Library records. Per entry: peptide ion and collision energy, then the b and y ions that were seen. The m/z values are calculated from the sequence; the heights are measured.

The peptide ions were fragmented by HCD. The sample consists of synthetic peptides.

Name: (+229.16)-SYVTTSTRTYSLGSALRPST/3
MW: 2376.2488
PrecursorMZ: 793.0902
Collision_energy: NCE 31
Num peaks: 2
304.150 100 y_3
788.426 100 y_8

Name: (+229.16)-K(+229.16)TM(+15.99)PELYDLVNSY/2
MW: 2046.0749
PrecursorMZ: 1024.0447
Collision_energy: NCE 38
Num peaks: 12
182.081 9 y_1
269.113 13 y_2
383.156 2 y_3
587.428 21 b_1
587.849 23 b_6^2+
669.381 11 b_7^2+
688.476 13 b_2
726.894 100 b_8^2+
783.436 11 b_9^2+
835.511 6 b_3
1061.607 2 b_5
1452.781 2 b_8

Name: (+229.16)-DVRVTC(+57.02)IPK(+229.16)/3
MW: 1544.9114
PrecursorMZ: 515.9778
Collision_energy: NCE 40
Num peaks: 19
237.168 10 y_2^2+
300.687 14 b_3^2+
345.197 34 b_1
376.276 21 y_1
400.745 3 b_5^2+
444.266 7 b_2
473.328 100 y_2
480.760 19 b_6^2+
537.302 6 b_7^2+
585.829 2 b_8^2+
586.413 6 y_3
600.367 2 b_3
601.368 56 y_8^2+
746.443 4 y_4
800.483 2 b_5
847.491 5 y_5
946.559 4 y_6
960.513 4 b_6
1073.598 6 b_7

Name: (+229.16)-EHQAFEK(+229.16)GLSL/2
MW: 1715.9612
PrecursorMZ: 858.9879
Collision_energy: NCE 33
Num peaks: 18
110.071 5 immonium H
359.213 82 b_1
496.272 53 b_2
624.330 62 b_3
664.872 76 b_7^2+
679.885 43 y_10^2+
693.383 39 b_8^2+
695.367 41 b_4
746.497 37 y_5
749.925 100 b_9^2+
793.441 58 b_10^2+
842.436 35 b_5
875.540 27 y_6
971.478 29 b_6
1022.608 34 y_7
1093.646 50 y_8
1221.704 33 y_9
1358.763 31 y_10

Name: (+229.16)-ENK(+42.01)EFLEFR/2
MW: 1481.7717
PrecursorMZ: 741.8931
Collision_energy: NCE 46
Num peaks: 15
175.119 91 y_1
322.187 100 y_2
359.213 34 b_1
386.706 1 b_4^2+
451.230 4 y_3
473.256 20 b_2
564.314 3 y_4
643.361 27 b_3
711.382 7 y_5
772.404 40 b_4
840.425 2 y_6
919.472 9 b_5
1010.531 1 y_7
1032.556 1 b_6
1124.573 2 y_8

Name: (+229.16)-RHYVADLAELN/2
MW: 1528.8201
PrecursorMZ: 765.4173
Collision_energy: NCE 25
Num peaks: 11
133.061 9 y_1
246.145 9 y_2
486.267 43 b_6^2+
542.809 13 b_7^2+
559.309 4 y_5
578.327 17 b_8^2+
642.849 100 b_9^2+
699.391 70 b_10^2+
785.462 4 b_4
971.526 13 b_6
1284.690 4 b_9

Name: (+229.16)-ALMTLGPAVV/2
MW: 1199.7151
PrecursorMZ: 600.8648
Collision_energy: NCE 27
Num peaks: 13
118.086 1 y_1
217.155 16 y_2
301.207 1 b_1
385.245 9 y_4
414.291 3 b_2
442.266 5 y_5
545.332 13 b_3
555.350 2 y_6
646.380 16 b_4
759.464 36 b_5
816.485 100 b_6
984.575 54 b_8
1083.643 2 b_9

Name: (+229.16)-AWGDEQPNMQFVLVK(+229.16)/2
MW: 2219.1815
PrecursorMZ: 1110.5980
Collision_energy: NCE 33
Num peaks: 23
301.207 36 b_1
376.276 100 y_1
475.344 41 y_2
487.287 17 b_2
544.308 10 b_3
588.428 49 y_3
659.335 66 b_4
687.497 22 y_4
788.378 38 b_5
834.565 19 y_5
916.436 95 b_6
962.624 8 y_6
1093.664 10 y_7
1127.532 16 b_8
1207.707 5 y_8
1258.572 9 b_9
1304.760 53 y_9
1386.631 13 b_10
1432.818 7 y_10
1533.699 12 b_11
1561.861 8 y_11
1632.768 8 b_12
1844.920 5 b_14

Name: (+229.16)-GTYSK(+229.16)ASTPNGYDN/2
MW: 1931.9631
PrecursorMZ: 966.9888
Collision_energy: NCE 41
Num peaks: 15
133.061 10 y_1
248.088 15 y_2
287.192 34 b_1
388.239 37 b_2
551.303 36 b_3
577.335 100 b_7^2+
627.858 69 b_8^2+
638.335 36 b_4
679.268 27 y_6
733.406 48 b_10^2+
761.917 25 b_11^2+
900.962 14 b_13^2+
995.593 24 b_5
1066.630 22 b_6
1153.662 14 b_7

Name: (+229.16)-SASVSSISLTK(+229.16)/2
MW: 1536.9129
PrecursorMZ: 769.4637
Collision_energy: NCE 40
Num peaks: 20
317.202 74 b_1
376.276 81 y_1
388.239 57 b_2
475.271 100 b_3
477.323 59 y_2
574.340 41 b_4
590.407 21 y_3
661.372 35 b_5
677.440 43 y_4
748.404 44 b_6
790.524 11 y_5
861.488 16 b_7
877.556 11 y_6
948.520 21 b_8
964.588 18 y_7
1061.604 4 b_9
1063.656 4 y_8
1150.688 5 y_9
1162.652 3 b_10
1221.725 3 y_10